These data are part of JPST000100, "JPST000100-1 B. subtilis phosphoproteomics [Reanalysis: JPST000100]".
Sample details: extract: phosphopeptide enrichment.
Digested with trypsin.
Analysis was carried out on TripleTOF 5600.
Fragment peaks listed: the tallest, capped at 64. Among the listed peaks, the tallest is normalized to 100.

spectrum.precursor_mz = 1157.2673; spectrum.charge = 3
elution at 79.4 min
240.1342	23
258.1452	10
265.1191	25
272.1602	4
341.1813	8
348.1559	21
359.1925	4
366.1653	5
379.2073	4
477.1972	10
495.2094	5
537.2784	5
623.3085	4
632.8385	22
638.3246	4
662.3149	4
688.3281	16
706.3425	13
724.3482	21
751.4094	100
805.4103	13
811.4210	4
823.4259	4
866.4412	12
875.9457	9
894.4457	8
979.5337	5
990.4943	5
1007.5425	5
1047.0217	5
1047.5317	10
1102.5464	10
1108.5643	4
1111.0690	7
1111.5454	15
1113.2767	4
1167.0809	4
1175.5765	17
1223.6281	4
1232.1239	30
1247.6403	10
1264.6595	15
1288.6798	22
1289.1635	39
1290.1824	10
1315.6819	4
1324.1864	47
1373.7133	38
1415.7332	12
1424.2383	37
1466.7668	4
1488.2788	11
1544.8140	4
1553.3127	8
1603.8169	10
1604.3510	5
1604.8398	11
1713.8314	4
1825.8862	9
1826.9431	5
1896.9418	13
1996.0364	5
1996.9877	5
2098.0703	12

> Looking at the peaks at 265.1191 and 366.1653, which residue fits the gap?
The spacing of 101.0462 matches threonine (T), whose residue mass is 101.0477.

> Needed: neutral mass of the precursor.
3468.780 Da, from (m/z − 1.00728) × 3.

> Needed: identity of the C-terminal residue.
Arginine, symbol R.

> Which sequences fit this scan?
1. TYTEKTVAILEQLTEEQLDREIDLTSAFGR | high

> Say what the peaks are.
y3 +FGR 379.2073, y5 +SA 537.2784, y6 +T 638.3246, y7 +L 751.4094, y8 +D 866.4412, y9 +I 979.5337, y10 +E 1108.5643, y11 +R 1264.6595, y11^2+ 632.8385, y17^2+ 990.4943, y18^2+ +L 1047.0217, y19^2+ +Q 1111.0690, y20^2+ +E 1175.5765, y21^2+ +L 1232.1239, y22^2+ +I 1288.6798, y23^2+ +A 1324.1864, y24^2+ +V 1373.7133, y25^2+ +T 1424.2383, y26^2+ +K 1488.2788, b2 +TY 265.1191, b3 +T 366.1653, b4 +E 495.2094, b5 +K 623.3085, b6 +T 724.3482, b7 +V 823.4259, b8 +A 894.4457, b9 +I 1007.5425, y11-NH3 1247.6403, y14-NH3 1603.8169, y19-NH3^2+ 1102.5464, y20-NH3^2+ 1167.0809, y21-NH3^2+ 1223.6281, y23-NH3^2+ 1315.6819, y25-NH3^2+ 1415.7332, b3-H2O 348.1559, b4-H2O 477.1972, b6-H2O 706.3425, b7-H2O 805.4103, int(EK-H2O) 240.1342, int(EK) 258.1452, int(TVA) 272.1602, int(TEK-H2O) 341.1813, int(TEK) 359.1925, y18^2+ 13C 1047.5317